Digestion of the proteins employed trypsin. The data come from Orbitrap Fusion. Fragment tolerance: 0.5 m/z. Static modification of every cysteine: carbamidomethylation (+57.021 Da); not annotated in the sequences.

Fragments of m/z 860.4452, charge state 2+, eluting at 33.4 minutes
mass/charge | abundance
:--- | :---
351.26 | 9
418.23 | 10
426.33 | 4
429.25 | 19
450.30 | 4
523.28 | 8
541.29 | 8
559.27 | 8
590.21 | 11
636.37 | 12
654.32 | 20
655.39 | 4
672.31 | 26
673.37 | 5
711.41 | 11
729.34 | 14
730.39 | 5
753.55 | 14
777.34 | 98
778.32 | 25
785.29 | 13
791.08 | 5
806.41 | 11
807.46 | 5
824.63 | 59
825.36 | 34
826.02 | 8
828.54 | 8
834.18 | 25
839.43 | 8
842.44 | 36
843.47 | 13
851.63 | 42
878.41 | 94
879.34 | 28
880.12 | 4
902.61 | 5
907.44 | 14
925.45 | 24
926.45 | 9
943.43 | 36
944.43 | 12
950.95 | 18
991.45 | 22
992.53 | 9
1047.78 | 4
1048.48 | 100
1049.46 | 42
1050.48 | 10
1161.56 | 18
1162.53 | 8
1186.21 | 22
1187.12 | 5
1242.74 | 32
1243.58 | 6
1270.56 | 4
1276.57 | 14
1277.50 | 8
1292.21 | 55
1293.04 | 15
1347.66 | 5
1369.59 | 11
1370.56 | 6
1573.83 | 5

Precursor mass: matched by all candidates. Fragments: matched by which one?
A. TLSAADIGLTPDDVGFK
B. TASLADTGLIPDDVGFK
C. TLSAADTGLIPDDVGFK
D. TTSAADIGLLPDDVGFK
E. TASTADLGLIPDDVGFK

A, which is TLSAADIGLTPDDVGFK.

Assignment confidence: 99%
Peak labels:
1048.48,y10
777.34,y7
878.41,y8
1049.46,y10 isotope
851.63,p-H2O²⁺
842.44,b9
943.43,b10
879.34,y8 isotope
672.31,b7
778.32,y7 isotope
925.45,b10-H2O
991.45,y9
654.32,b7-H2O
1161.56,y11
729.34,b8
1276.57,y12
753.55,y15²⁺
843.47,b9 isotope
944.43,b10 isotope
1369.59,b14
711.41,b8-H2O
351.26,y3
992.53,y9 isotope
926.45,b10-H2O isotope
541.29,b6-H2O
559.27,b6
1277.50,y12 isotope
1162.53,y11 isotope
1370.56,b14 isotope
1347.66,y13
673.37,b7 isotope
1573.83,b16
730.39,b8 isotope
1270.56,b13
450.30,y4
655.39,b7-H2O isotope
426.33,b5-H2O